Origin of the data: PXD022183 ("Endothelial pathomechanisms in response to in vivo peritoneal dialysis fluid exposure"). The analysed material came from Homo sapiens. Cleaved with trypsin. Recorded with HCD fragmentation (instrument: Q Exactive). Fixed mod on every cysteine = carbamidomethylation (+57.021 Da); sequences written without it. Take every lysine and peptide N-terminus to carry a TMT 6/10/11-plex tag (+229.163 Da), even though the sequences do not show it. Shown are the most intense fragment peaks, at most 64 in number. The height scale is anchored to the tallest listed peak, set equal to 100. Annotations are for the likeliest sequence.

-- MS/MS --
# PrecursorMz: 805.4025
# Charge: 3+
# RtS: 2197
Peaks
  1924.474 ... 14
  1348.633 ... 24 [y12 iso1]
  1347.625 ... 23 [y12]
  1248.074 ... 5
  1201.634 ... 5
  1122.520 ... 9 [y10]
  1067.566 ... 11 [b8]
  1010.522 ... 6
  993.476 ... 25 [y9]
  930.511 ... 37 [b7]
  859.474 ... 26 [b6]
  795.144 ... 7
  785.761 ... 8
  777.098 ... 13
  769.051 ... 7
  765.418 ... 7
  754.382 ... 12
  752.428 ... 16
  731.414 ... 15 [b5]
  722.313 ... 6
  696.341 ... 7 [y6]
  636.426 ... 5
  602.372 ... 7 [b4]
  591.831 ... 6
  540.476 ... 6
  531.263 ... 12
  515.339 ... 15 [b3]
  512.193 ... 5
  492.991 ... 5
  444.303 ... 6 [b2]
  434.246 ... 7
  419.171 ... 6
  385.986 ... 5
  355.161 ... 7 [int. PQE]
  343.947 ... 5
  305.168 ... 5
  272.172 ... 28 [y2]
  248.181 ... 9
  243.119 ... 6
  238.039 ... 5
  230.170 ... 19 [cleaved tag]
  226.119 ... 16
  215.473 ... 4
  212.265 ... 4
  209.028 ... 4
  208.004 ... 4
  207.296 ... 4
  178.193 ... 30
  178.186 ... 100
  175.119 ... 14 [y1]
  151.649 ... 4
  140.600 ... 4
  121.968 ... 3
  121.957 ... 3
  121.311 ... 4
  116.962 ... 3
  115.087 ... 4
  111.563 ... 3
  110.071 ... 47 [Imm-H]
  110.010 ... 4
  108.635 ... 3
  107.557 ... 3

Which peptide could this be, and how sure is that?
- LTASEQAHPQEPAESAHEPR [0.99]

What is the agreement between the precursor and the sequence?
Taking 805.4014 as the calculated m/z, the error equals +1.3 ppm.

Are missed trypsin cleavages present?
None were missed.

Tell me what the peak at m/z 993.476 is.
That peak, m/z 993.476, is y9: the last 9 residues (PAESAHEPR), charge 1+.

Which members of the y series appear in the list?
y1, y2, y6, y9, y10 and y12.